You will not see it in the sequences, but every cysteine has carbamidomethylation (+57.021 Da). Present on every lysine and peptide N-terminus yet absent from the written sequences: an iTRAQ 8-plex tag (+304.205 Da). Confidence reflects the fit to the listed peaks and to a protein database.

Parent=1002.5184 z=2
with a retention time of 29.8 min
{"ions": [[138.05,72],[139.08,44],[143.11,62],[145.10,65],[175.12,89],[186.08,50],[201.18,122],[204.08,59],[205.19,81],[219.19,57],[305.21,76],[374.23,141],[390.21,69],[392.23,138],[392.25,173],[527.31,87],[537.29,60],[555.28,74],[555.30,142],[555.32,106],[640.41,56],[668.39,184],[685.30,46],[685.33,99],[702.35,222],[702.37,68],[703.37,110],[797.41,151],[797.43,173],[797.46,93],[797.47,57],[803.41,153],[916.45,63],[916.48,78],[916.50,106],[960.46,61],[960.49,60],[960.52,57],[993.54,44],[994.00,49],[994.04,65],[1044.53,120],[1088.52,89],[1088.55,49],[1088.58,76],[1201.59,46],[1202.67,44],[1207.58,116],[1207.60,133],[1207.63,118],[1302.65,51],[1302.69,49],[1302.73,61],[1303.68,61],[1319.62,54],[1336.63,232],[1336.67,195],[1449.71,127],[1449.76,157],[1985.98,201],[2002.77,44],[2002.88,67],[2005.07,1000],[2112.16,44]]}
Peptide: SYIEYQLTPTNTNR, probability 99%
Modifications: only the fixed ones
Explained intensity: 35%
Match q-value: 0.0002
Protein: Sorting nexin (SNX9, A0ABI7XMS9)
Species: Felis catus
Neutral mass: 2003.022 Da
Stretches of unproven order: P9-N11, T12-N13
What each peak is:
175.12	y1
390.21	y3
392.25	b1
527.31	a2
537.29	b2-H2O
555.32	b2
640.41	a3
668.39	b3
685.33	y6-NH3
702.35	y6
797.43	b4
803.41	y7
916.48	y8
960.49	b5
994.00	p-NH3²⁺
1044.53	y9
1088.55	b6
1207.60	y10
1302.69	b8
1319.62	y11-NH3
1336.63	y11
1449.71	y12

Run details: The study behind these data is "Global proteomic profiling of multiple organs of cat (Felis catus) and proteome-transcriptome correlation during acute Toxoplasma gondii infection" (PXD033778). Sample from Felis catus. Experimental condition: time: 7 days post-infection. Proteins were proteolysed with trypsin. For these measurements the instrument was TripleTOF 5600.